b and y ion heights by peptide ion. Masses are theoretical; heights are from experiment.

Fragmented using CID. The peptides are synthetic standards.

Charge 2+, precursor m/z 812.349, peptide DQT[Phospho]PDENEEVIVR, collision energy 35
BEGIN PEAKS
"1199.5902","1000" y10
"754.8351","550" y12²⁺
"387.2714","520" y3
"425.1068","430" b3
"858.4680","320" y7
"690.8058","200" y11²⁺
"486.3398","190" y4
"615.3824","170" y5
"600.2988","160" y10²⁺
"274.1874","150" y2
"766.2291","150" b6
"987.5106","150" y8
"744.4250","130" y6
"1380.6042","130" y11
"1237.4257","90" b10
"244.0928","80" b2
"1102.5375","80" y9
"1449.5781","80" b12
"372.7162","70" y6²⁺
"637.1865","70" b5
"1350.5096","50" b11
"880.2720","40" b7
"1009.3146","40" b8
"551.7724","30" y9²⁺
"1138.3572","30" b9
"429.7376","20" y7²⁺
"494.2589","10" y8²⁺
"522.1595","10" b4
END PEAKS

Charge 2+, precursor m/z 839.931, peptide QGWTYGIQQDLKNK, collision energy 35
BEGIN PEAKS
"1043.5844","1000" y9
"873.4789","750" y7
"502.3347","500" y4
"617.3617","500" y5
"745.4203","250" y6
"747.3910","250" y12²⁺
"775.9017","250" y13²⁺
"986.5629","250" y8
"1206.6477","250" y10
END PEAKS

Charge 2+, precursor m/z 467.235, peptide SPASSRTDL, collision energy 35
BEGIN PEAKS
"423.7194","1000" y8²⁺
"678.3417","790" y6
"749.3788","710" y7
"401.6881","590" b8²⁺
"591.3097","420" y5
"185.0921","300" b2
"256.1292","290" b3
"343.1612","130" b4
"375.1931","130" y7²⁺
"504.2776","90" y4
"586.2944","90" b6
"802.3690","80" b8
"687.3420","60" b7
"247.1288","40" y2
"348.1765","40" y3
"344.1747","30" b7²⁺
"430.1932","20" b5
"846.4316","10" y8
END PEAKS

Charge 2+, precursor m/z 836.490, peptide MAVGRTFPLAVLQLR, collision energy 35
BEGIN PEAKS
"909.5880","1000" y8
"1157.7041","740" y10
"1056.6564","430" y9
"1143.6343","390" b11
"763.3920","370" b7
"1256.7184","230" b12
"1497.8610","230" b14
"1044.5659","220" b10
"735.4512","200" y13²⁺
"699.4512","170" y6
"1384.7770","160" b13
"515.2759","150" b5
"628.4141","130" y5
"1469.8951","130" y13
"973.5288","110" b9
"529.3456","100" y4
"749.4341","100" b14²⁺
"522.7866","90" b10²⁺
"812.5353","90" y7
"572.3208","80" b11²⁺
"579.3557","80" y10²⁺
"616.3235","80" b6
"487.2680","70" b9²⁺
"685.9170","70" y12²⁺
"770.9697","70" y14²⁺
"406.7713","60" y7²⁺
"657.4062","60" y11²⁺
"382.1996","40" b7²⁺
"416.2616","40" y3
"359.1747","30" b4
"692.8921","30" b13²⁺
"860.4447","30" b8
"288.2030","20" y2
"302.1533","20" b3
"455.2976","10" y8²⁺
END PEAKS

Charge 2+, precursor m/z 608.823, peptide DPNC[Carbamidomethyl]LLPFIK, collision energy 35
BEGIN PEAKS
"504.3181","1000" y4
"600.2446","900" b5
"713.3287","660" b6
"730.4861","440" y6
"551.3099","320" y9²⁺
"890.5168","320" y7
"617.4021","290" y5
"502.7835","200" y8²⁺
"487.1606","190" b4
"1070.5339","180" b9
"1004.5598","90" y8
"327.1299","60" b3
"407.2653","60" y3
"957.4499","50" b8
"445.7621","40" y7²⁺
"213.0870","30" b2
"260.1969","30" y2
"309.2047","20" y5²⁺
"810.3815","10" b7
END PEAKS

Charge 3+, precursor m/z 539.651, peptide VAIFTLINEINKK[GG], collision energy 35
BEGIN PEAKS
"723.9194","1000" y11²⁺
"667.3774","430" y10²⁺
"759.4379","210" y12²⁺
"593.8431","130" y9²⁺
"503.2936","100" y3
"486.7773","70" y7²⁺
"616.3777","70" y4
"430.2352","60" y6²⁺
"645.3970","50" b6
"171.1128","40" b2
"859.4632","40" y6
"284.1969","30" b3
"261.1557","20" y1
"431.2653","20" b4
"745.4203","20" y5
"758.4811","20" b7
"1001.5666","20" b9
"308.6925","10" y4²⁺
"389.2507","10" y2
END PEAKS

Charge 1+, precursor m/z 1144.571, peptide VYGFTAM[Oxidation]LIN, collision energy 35
BEGIN PEAKS
"1012.5172","1000" b9
"899.4332","350" b8
"882.4390","90" y8
"786.3491","70" b7
"506.2643","30" y4
"678.3491","30" y6
"577.3014","20" y5
"825.4175","20" y7
"639.3137","10" b6
"1045.5023","10" y9
END PEAKS

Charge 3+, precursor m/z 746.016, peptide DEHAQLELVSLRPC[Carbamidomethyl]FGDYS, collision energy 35
BEGIN PEAKS
"984.4677","1000" b17²⁺
"696.3675","640" b12²⁺
"845.3134","320" y7
"898.4434","170" b15²⁺
"1065.9993","150" b18²⁺
"824.9092","130" b14²⁺
"694.3155","90" b6
"518.2589","70" b9²⁺
"926.9542","70" b16²⁺
"1001.4146","50" y8
"588.2300","40" y5
"936.4421","40" b8
"561.7749","30" b10²⁺
"601.2690","30" y10²⁺
"618.3170","30" b11²⁺
"1035.5105","30" b9
"269.1132","20" y2
"468.7247","20" b8²⁺
"650.8032","20" y11²⁺
"707.3452","20" y12²⁺
"823.3581","20" b7
"828.4085","20" y14²⁺
"927.9564","20" y16²⁺
"1201.5306","20" y10
"501.2109","10" y8²⁺
"1114.4987","10" y9
END PEAKS

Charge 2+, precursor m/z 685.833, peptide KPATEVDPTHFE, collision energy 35
BEGIN PEAKS
"741.3777","1000" b7
"630.2882","910" y5
"612.3064","470" b11²⁺
"538.7722","440" b10²⁺
"939.4782","180" b9
"621.7855","160" y11²⁺
"432.1878","130" y3
"1076.5371","130" b10
"1074.4739","110" y9
"1145.5110","110" y10
"1242.5637","110" y11
"295.1288","90" y2
"745.3151","90" y6
"626.3508","80" b6
"844.3835","70" y7
"527.2824","40" b5
"973.4261","40" y8
"226.1550","30" b2
"398.2398","20" b4
"533.2354","20" y4
"297.1921","10" b3
END PEAKS

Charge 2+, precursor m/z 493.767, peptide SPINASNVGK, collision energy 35
BEGIN PEAKS
"689.3577","1000" y7
"450.2509","650" y9²⁺
"575.3148","450" y6
"802.4418","420" y8
"504.2776","300" y5
"401.7245","220" y8²⁺
"298.1761","160" b3
"483.2562","150" b5
"570.2882","140" b6
"412.2191","130" b4
"185.0921","110" b2
"204.1343","110" y2
"783.3995","100" b8
"303.2027","70" y3
"417.2456","70" y4
"684.3311","30" b7
"840.4210","30" b9
END PEAKS

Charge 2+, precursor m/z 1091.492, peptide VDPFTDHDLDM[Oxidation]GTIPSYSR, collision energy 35
BEGIN PEAKS
"984.4438","1000" y17²⁺
"1027.4877","400" y9
"609.2991","220" y5
"1573.6840","90" b14
"1359.5521","70" b12
"1155.4952","60" b10
"927.3843","50" b8
"685.8165","30" y12²⁺
"722.3832","30" y6
"754.3459","30" y13²⁺
"812.3574","30" b7
"879.3880","30" b16²⁺
"880.4523","30" y8
"1142.5146","30" y10
"1507.6846","30" y13
"680.2797","20" b12²⁺
"811.8594","20" y14²⁺
"823.4308","20" y7
"862.3832","20" y15²⁺
"960.9197","20" b17²⁺
"1004.4357","20" b18²⁺
"1040.4684","20" b9
"1041.9573","20" y18²⁺
"1255.5988","20" y11
"1370.6256","20" y12
"512.2463","10" y4
"560.2715","10" b5
"571.7610","10" y10²⁺
"935.9174","10" y16²⁺
END PEAKS

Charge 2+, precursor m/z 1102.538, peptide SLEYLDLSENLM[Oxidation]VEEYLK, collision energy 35
BEGIN PEAKS
"1370.6508","1000" y11
"1283.6188","470" y10
"1154.5762","410" y9
"927.4492","360" y7
"1598.7618","360" y13
"681.3454","280" y5
"1040.5332","240" y8
"780.4138","220" y6
"1483.7349","220" y12
"1277.6260","210" b11
"834.4244","200" b7
"552.3028","160" y4
"1652.7723","160" b14
"1523.7297","150" b13
"721.3403","130" b6
"921.4564","130" b8
"1711.8458","120" y14
"1424.6614","110" b12
"423.2602","100" y3
"937.9583","100" y15²⁺
"1059.0216","90" y17²⁺
"1781.8149","90" b15
"1050.4990","80" b9
"1164.5419","80" b10
"606.3134","70" b5
"1944.8783","70" b16
"1002.4796","60" y16²⁺
"493.2293","40" b4
"685.8290","30" y11²⁺
"799.8845","20" y13²⁺
"856.4266","20" y14²⁺
"1874.9092","10" y15
END PEAKS

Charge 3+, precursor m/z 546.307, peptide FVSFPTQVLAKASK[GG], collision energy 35
BEGIN PEAKS
"695.8881","1000" y12²⁺
"578.8379","510" y10²⁺
"247.1441","230" b2
"652.3721","200" y11²⁺
"618.3569","130" y5
"731.4410","90" y6
"261.1557","50" y1
"334.1761","40" b3
"348.1878","30" y2
"366.2242","30" y6²⁺
"419.2249","30" y3
"745.4223","30" y13²⁺
"807.4036","30" b7
"830.5094","30" y7
"906.4720","30" b8
"415.7584","20" y7²⁺
"481.2445","20" b4
"679.3450","20" b6
"688.8823","10" b13²⁺
END PEAKS